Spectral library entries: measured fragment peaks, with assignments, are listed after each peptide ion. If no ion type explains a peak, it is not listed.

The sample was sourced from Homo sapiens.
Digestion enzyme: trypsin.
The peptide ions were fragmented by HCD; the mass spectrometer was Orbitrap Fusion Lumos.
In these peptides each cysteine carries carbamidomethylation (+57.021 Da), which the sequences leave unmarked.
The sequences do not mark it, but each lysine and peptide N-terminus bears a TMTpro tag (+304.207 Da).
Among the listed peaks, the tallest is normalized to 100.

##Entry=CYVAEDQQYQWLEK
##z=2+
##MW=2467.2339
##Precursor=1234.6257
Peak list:
  305.214 : 29 = intact tag
  451.321 : 100 = y1
  465.246 : 62 = b1
  580.363 : 87 = y2
  628.309 : 81 = b2
  693.447 : 56 = y3
  727.377 : 100 = b3
  798.415 : 50 = b4
  879.526 : 64 = y4
  927.458 : 47 = b5
  1007.585 : 40 = y5
  1042.484 : 69 = b6
  1170.542 : 40 = b7
  1170.648 : 47 = y6
  1298.597 : 58 = b8
  1426.768 : 30 = y8
  1461.660 : 37 = b9
  1589.719 : 43 = b10
Confidence: 99%

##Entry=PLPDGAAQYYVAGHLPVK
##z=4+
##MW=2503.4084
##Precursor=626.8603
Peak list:
  110.071 : 11 = H immonium
  136.075 : 15 = Y immonium
  195.087 : 6 = int. GH
  200.102 : 8 = int. AQ
  213.086 : 14 = int. PD
  251.150 : 4 = int. HL
  266.124 : 11 = int. AGH
  270.108 : 28 = int. PDG
  305.214 : 10 = intact tag
  308.171 : 5 = int. GHL
  324.224 : 5 = y3(2+)
  341.145 : 6 = int. PDGA
  365.193 : 5 = int. VAGH
  379.208 : 5 = int. AGHL
  451.320 : 25 = y1
  487.356 : 16 = a2
  513.325 : 5 = y7(2+)
  515.351 : 93 = b2
  550.389 : 7 = y2
  562.859 : 6 = y8(2+)
  644.391 : 12 = y9(2+)
  647.441 : 100 = y3
  725.923 : 11 = y10(2+)
  727.432 : 10 = b4
  760.526 : 17 = y4
  781.441 : 5 = y11-NH3(2+)
  784.453 : 28 = b5
  789.953 : 4 = y11(2+)
  827.493 : 5 = a6
  855.490 : 20 = b6
  897.585 : 4 = y5
  926.527 : 11 = b7
  954.605 : 5 = y6
  1025.644 : 4 = y7
  1054.586 : 8 = b8
Confidence: 99%

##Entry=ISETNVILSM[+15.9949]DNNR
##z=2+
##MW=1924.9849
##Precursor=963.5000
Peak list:
  305.215 : 5 = intact tag
  390.304 : 6 = a1
  403.205 : 16 = y3
  418.299 : 14 = b1
  505.331 : 3 = b2
  634.375 : 4 = b3
  688.301 : 3 = y6-CH4SO
  801.385 : 3 = y7-CH4SO
  849.465 : 8 = b5
  914.470 : 4 = y8-CH4SO
  931.501 : 100 = b6-NH3
  948.533 : 11 = b6
  1061.616 : 10 = b7
  1174.701 : 6 = b8
  1228.628 : 5 = y11-CH4SO
  1444.703 : 16 = y13-CH4SO
  1508.701 : 7 = y13
Confidence: 99%